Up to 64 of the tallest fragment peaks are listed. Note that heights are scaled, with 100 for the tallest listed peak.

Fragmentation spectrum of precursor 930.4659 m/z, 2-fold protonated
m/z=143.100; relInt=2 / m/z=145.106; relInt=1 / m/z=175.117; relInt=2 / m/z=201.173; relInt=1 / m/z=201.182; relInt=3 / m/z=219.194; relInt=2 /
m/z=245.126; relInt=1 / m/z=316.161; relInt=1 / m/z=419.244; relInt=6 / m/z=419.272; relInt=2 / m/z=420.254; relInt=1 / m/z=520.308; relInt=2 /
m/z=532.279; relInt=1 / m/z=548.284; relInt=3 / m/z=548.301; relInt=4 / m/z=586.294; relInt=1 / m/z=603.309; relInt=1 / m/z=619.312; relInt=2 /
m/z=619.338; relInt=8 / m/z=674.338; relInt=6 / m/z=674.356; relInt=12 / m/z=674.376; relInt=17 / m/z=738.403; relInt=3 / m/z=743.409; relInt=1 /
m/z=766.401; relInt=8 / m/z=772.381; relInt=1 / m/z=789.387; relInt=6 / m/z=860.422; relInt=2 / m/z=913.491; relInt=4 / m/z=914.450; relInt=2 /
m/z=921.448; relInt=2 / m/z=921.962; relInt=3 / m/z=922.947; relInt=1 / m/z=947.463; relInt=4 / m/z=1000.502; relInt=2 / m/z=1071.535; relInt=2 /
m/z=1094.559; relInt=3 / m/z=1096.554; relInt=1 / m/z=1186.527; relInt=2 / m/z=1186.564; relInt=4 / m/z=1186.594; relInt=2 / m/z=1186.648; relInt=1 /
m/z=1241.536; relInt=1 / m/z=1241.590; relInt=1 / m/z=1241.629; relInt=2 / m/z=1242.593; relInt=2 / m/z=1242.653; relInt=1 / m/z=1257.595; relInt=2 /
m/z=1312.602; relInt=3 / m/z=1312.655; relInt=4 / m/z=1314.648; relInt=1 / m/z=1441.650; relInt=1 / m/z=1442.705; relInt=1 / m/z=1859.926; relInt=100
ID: [+304.2054]-NEAFFSAN[+0.9840]AAAQASR - 99%
PTMs: an iTRAQ 8-plex tag on the N-terminus and deamidation on N8; Share of listed intensity explained: 30%; Bond coverage: 11 of 14; Source protein: 5-methyltetrahydropteroyltriglutamate--homocysteine S-methyltransferase (Ahy_A06g029153, A0A445CSG3); Organism: Arachis hypogaea; Stretches of unproven order: A11-S14
Assignments: 175.12 [y1+], 532.28 [y5+], 603.31 [y6+], 674.36 [y7+], 789.39 [y8+], 860.42 [y9+], 947.46 [y10+], 1241.59 [y12+], 1312.60 [y13+], 1441.65 [y14+], 548.30 [b2+], 619.34 [b3+], 766.40 [b4+], 1000.50 [b6+], 1071.54 [b7+], 1186.56 [b8+], 1257.60 [b9+], 245.13 [y2-NH3+], 316.16 [y3-NH3+], 586.29 [y6-NH3+], 520.31 [a2+], 738.40 [a4+], 921.45 [precursor-H2O++], 921.96 [precursor-NH3++]

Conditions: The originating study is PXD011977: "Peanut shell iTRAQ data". Material from Arachis hypogaea was analysed. Proteolysis: trypsin. The mass spectrometer was TripleTOF 5600.